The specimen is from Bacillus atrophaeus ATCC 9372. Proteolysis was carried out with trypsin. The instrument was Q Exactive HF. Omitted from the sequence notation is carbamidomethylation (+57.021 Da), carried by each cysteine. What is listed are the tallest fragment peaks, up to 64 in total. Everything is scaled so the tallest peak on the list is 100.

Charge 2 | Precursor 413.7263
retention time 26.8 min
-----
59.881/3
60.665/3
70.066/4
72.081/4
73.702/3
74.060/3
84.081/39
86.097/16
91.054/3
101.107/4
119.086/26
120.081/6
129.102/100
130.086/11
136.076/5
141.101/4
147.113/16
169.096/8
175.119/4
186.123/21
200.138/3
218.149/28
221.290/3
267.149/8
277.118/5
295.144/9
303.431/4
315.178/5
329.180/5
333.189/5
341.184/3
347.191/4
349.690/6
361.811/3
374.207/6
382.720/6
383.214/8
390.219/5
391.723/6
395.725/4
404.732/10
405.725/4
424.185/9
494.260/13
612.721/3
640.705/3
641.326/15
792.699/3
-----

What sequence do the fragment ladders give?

Precursor m/z 413.7263, charge 2+, neutral mass 825.438 Da.

y series, C-terminal residue first, counted from water plus a proton (19.018):
y1 147.113: +128.095 = K
y2 218.149: +71.036 = A
y3 347.191: +129.042 = E
y4 494.260: +147.069 = F
y5 641.326: +147.066 = F
End of the y ladder to MH+: 185.12 = a gap consistent with G + K

For the b series, read from the N-terminus and start from a proton (1.007):
b2 186.123: +185.116 = a gap consistent with G + K
b3 333.189: +147.066 = F

The steps fix [gap 185.116]FFEAK, where a mass stands for residues that they leave open.

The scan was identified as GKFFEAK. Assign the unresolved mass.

185.116 Da is GK, whose residues add up to 185.116.
The peptide's calculated mass is 825.438 Da.

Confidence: confident
Assigned peaks: y1 at 147.113; y2 at 218.149; y3 at 347.191; y4 at 494.260; y5 at 641.326; b2 at 186.123; b3 at 333.189; y1-H2O at 129.102; y1-NH3 at 130.086; y2-H2O at 200.138; y3-H2O at 329.180; b2-NH3 at 169.096; b3-H2O at 315.178; int FFE at 424.185; imm K-NH3 at 84.081; imm K at 101.107; imm F at 120.081